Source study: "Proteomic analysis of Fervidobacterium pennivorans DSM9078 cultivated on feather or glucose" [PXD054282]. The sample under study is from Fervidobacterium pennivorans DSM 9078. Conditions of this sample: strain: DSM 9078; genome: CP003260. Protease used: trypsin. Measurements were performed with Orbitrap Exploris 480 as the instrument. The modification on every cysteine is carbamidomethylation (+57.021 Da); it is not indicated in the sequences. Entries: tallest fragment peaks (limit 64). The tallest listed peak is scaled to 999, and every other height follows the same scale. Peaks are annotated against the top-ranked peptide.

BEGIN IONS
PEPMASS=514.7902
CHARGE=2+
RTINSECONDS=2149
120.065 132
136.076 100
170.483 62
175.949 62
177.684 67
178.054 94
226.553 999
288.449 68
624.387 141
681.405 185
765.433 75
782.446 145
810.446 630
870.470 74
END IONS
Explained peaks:
y1 +T	120.065
b6	624.387
b7 +G	681.405
b8 +E	810.446
a8	782.446
Potential peptides:
  RLSAPVGEVT | fairly confident, 90%
Molecular formula: C44H77N13O15
Calculated monoisotopic mass: 1027.5662 Da
Precursor error: -0.4 ppm
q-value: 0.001
Protein's organism: Fervidobacterium pennivorans
Neutral mass: 1027.566 Da
Specificity: one end was not made by the enzyme
Order not shown by the fragments: R1-V6